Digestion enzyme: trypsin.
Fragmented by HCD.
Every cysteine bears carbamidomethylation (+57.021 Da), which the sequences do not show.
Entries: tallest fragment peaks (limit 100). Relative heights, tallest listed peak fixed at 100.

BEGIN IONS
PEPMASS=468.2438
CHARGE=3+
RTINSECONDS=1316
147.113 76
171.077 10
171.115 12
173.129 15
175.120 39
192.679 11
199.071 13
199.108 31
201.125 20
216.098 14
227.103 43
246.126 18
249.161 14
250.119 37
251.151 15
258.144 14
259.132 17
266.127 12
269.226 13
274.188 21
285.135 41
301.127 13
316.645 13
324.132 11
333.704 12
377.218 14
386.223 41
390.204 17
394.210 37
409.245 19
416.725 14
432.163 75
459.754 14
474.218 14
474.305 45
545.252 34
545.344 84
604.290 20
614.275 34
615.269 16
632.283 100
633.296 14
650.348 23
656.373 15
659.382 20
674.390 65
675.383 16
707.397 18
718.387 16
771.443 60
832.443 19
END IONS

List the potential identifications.
RCDISPEASIVR [0.99]

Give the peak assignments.
175.120 -> y1, 274.188 -> y2, 474.305 -> y4, 545.344 -> y5, 674.390 -> y6, 771.443 -> y7, 386.223 -> y7^2, 432.163 -> b3, 545.252 -> b4, 632.283 -> b5, 316.645 -> b5^2, 656.373 -> y6-18, 377.218 -> y7-18^2, 614.275 -> b5-18, 604.290 -> a5, 173.129 -> IS-28 internal, 199.108 -> PE-28 internal, 201.125 -> IS internal, 227.103 -> PE internal

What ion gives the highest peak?
The peak at m/z 632.283 is assigned to b5, which represents the first 5 residues (RCDIS), charge 1+.

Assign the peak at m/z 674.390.
Identity of m/z 674.390: y6 - the last 6 residues (EASIVR), charge 1+.

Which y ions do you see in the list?
y1, y2, y4, y5, y6 and y7.